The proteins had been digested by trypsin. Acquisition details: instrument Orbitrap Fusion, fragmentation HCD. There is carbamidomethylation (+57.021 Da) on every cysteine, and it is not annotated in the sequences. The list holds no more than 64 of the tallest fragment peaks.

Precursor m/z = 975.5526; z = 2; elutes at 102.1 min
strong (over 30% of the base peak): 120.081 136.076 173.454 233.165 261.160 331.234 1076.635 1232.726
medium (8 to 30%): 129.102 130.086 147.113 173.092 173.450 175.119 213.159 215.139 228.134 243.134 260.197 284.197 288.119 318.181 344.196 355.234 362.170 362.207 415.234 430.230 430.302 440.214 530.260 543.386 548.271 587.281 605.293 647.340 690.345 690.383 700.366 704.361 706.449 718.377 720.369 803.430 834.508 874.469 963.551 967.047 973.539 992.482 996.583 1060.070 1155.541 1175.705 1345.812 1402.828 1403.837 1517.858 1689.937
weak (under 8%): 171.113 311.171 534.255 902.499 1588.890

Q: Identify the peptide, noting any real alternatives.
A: FLTADGLGVLEQYLVALK - very high

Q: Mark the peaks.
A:
| m/z | ion |
|---|---|
| 147.113 | y1 |
| 260.197 | y2 |
| 331.234 | y3 |
| 430.302 | y4 |
| 543.386 | y5 |
| 706.449 | y6 |
| 834.508 | y7 |
| 963.551 | y8 |
| 1076.635 | y9 |
| 1175.705 | y10 |
| 1232.726 | y11 |
| 1345.812 | y12 |
| 1402.828 | y13 |
| 1517.858 | y14 |
| 1588.890 | y15 |
| 1689.937 | y16 |
| 261.160 | b2 |
| 362.207 | b3 |
| 548.271 | b5 |
| 605.293 | b6 |
| 718.377 | b7 |
| 874.469 | b9 |
| 129.102 | y1-18 |
| 130.086 | y1-17 |
| 344.196 | b3-18 |
| 415.234 | b4-18 |
| 530.260 | b5-18 |
| 587.281 | b6-18 |
| 700.366 | b7-18 |
| 233.165 | a2 |
| 690.383 | a7 |
| 171.113 | internal-GL |
| 173.092 | internal-TA |
| 213.159 | internal-VL |
| 215.139 | internal-LT |
| 228.134 | internal-GLG |
| 243.134 | internal-LE |
| 284.197 | internal-LVA |
| 288.119 | internal-TAD |
| 534.255 | internal-LEQY |
| 120.081 | immonium F |
| 136.076 | immonium Y |
| 1403.837 | y13 M+1 |

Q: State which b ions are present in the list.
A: b2, b3, b5, b6, b7 and b9.

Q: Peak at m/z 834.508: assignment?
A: m/z 834.508: y7, the last 7 residues (QYLVALK), charge 1+.

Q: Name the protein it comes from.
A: Glutamate--tRNA ligase (gltX2, A0AA86E0Z8, Sulfurospirillum multivorans), residues 375 to 392.

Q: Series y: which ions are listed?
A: y1, y2, y3, y4, y5, y6, y7, y8, y9, y10, y11, y12, y13, y14, y15 and y16.